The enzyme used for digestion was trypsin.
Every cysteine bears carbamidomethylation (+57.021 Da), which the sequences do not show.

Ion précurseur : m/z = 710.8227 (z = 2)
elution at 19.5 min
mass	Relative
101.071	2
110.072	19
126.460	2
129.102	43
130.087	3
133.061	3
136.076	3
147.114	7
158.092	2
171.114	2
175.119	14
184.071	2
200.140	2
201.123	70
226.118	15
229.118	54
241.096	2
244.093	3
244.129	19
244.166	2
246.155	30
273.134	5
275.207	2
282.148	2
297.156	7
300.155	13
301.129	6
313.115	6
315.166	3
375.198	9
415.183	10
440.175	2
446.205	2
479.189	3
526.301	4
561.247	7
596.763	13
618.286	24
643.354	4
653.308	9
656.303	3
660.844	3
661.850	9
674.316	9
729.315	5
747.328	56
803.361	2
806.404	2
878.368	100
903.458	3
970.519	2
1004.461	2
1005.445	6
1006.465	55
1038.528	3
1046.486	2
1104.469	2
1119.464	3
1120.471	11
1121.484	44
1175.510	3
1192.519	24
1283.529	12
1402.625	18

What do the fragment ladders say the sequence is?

From precursor m/z 710.8227 and charge 2+, the neutral mass comes to 1419.631 Da.

Here is the y series, read from the C-terminus and starting from water plus a proton (19.018):
y1 175.119: +156.101 = R
y2 246.155: +71.036 = A
y3 375.198: +129.043 = E
y5 618.286: +243.088 = a gap, perhaps D + Q, or E + N, or G + W
y6 747.328: +129.042 = E
y7 878.368: +131.040 = M
y8 1006.465: +128.097 = K
y9 1121.484: +115.019 = D
y10 1192.519: +71.035 = A
The last y ion falls 228.12 short of MH+, which corresponds to a gap, perhaps D + L/I, or E + V

From a start of one proton (1.007), the b ions read from the N-terminal end:
b2 229.118: +228.111 = a gap, perhaps D + L/I, or E + V, or M + P
b3 300.155: +71.037 = A
b4 415.183: +115.028 = D
b6 674.316: +259.133 = a gap, perhaps K + M
b7 803.361: +129.045 = E

What the steps support is [228.111]ADKME[243.088]EAR; they leave the rest open.

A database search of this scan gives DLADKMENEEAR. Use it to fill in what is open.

DL weighs 228.111, for the gap of 228.111.
NE weighs 243.086, for the gap of 243.088.
The whole peptide comes to 1419.630 Da, against 1419.631 measured.

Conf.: 0.99
Matched peaks: 878.368 [y(7)], 201.123 [a(2)], 747.328 [y(6)], 1006.465 [y(8)], 229.118 [b(2)], 1121.484 [y(9)], 246.155 [y(2)], 1192.519 [y(10)], 618.286 [y(5)], 244.129 [DK internal], 175.119 [y(1)], 596.763 [y(10)(2+)], 300.155 [b(3)], 415.183 [b(4)], 674.316 [b(6)], 375.198 [y(3)], 653.308 [y(11)(2+)], 561.247 [y(9)(2+)], 729.315 [y(6)-18], 315.166 [ADK internal], 656.303 [b(6)-18], 244.093 [EN internal], 446.205 [ADKM internal], 1104.469 [y(9)-17], 158.092 [y(1)-17], 803.361 [b(7)], 282.148 [b(3)-18]